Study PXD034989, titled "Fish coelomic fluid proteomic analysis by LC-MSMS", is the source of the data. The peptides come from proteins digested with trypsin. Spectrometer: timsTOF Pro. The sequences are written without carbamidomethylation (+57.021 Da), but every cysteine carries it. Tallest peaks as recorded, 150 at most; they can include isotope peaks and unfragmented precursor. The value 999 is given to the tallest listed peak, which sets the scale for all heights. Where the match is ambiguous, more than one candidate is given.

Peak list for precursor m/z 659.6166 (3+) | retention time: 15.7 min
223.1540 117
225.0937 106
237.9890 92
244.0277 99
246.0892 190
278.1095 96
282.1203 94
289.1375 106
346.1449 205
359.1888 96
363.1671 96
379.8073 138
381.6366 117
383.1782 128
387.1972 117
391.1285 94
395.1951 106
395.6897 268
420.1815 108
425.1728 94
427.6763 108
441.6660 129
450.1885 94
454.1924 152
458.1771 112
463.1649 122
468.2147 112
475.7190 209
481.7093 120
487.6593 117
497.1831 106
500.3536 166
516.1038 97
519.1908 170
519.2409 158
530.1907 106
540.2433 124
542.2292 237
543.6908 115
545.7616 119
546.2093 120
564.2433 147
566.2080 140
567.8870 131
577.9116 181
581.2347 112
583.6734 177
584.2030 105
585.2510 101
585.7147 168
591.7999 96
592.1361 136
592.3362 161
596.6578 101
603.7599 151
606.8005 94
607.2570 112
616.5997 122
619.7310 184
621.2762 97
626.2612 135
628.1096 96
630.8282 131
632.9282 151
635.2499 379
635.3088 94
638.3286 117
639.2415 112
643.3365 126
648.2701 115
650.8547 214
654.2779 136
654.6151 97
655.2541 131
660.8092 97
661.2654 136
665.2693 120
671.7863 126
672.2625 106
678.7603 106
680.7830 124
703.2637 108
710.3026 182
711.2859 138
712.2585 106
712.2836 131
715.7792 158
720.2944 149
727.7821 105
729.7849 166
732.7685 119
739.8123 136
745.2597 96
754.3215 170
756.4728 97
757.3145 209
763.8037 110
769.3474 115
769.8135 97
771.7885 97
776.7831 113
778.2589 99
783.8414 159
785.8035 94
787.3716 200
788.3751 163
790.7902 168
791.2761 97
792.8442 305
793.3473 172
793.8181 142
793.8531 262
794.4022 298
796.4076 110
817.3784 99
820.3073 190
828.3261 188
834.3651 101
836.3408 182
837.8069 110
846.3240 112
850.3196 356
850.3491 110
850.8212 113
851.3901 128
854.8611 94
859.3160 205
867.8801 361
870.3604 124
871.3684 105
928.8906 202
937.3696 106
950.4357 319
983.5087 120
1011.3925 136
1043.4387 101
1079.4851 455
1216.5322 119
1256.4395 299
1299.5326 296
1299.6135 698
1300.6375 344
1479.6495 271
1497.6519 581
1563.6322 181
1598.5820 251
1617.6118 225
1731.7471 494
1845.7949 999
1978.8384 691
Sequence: MNFSHGSHEYHCETIK
Est. probability: 99%
PTMs: only the fixed ones
Cleavages seen: 9 of 15
Measured neutral mass: 1975.828 Da
Ion assignments: 787.3716 -> y6; 950.4357 -> y7; 475.7190 -> y7++; 1079.4851 -> y8; 540.2433 -> y8++; 1216.5322 -> y9; 1497.6519 -> y12; 792.8442 -> y13++; 1731.7471 -> y14; 1845.7949 -> y15; 246.0892 -> b2; 859.3160 -> b14++; 671.7863 -> y11-H2O++; 1479.6495 -> y12-H2O; 783.8414 -> y13-H2O++; 463.1649 -> b4-NH3; 655.2541 -> b11-H2O++; 1598.5820 -> b13-H2O; 850.3196 -> b14-H2O++; 282.1203 -> internal SHG; 391.1285 -> internal CET; 788.3751 -> y6 isotope; 793.3473 -> y13++ isotope; 793.8531 -> y13++ 2nd isotope; 850.8212 -> b14-H2O++ isotope